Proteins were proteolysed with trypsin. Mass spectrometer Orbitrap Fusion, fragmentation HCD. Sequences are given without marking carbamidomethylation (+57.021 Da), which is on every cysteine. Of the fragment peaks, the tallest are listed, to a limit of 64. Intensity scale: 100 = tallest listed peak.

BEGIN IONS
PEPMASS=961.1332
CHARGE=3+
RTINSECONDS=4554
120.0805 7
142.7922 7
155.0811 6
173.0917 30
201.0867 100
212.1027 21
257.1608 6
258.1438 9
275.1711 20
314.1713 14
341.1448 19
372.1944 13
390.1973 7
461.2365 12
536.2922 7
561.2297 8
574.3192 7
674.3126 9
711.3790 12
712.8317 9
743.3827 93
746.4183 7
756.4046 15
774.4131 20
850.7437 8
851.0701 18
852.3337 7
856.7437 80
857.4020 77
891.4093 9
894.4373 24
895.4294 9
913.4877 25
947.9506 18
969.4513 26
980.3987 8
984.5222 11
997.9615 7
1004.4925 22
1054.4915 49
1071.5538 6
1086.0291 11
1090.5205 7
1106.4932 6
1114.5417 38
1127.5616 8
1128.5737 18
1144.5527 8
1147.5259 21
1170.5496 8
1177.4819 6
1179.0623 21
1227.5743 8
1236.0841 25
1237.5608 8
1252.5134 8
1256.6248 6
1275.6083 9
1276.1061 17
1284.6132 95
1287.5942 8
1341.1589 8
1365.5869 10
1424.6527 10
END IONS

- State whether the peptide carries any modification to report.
  The answer is no.

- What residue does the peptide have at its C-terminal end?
  Lysine (K)

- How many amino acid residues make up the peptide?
  Length: 25 residues.

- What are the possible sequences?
  - AELPNEGYILELDHCSSLEHLADQK: very likely, 90%

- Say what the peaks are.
  a2 173.0917
b2 201.0867
internal PN 212.1027
y2-H2O 257.1608
y2-NH3 258.1438
y2 275.1711
b3 314.1713
internal PNE 341.1448
y3 390.1973
y4 461.2365
internal PNEGY 561.2297
y5 574.3192
internal PNEGYI 674.3126
y6 711.3790
y12++ 712.8317
y22+++ 856.7437
y15++ 891.4093
y23+++ 894.4373
y16++ 947.9506
y17++ 1004.4925
y18++ 1086.0291
y19++ 1114.5417
y10 1127.5616
y20-NH3++ 1170.5496
y20++ 1179.0623
y21-NH3++ 1227.5743
y21++ 1236.0841
y22-H2O++ 1275.6083
y22-NH3++ 1276.1061
y22++ 1284.6132
y11 1287.5942
y23++ 1341.1589
y12 1424.6527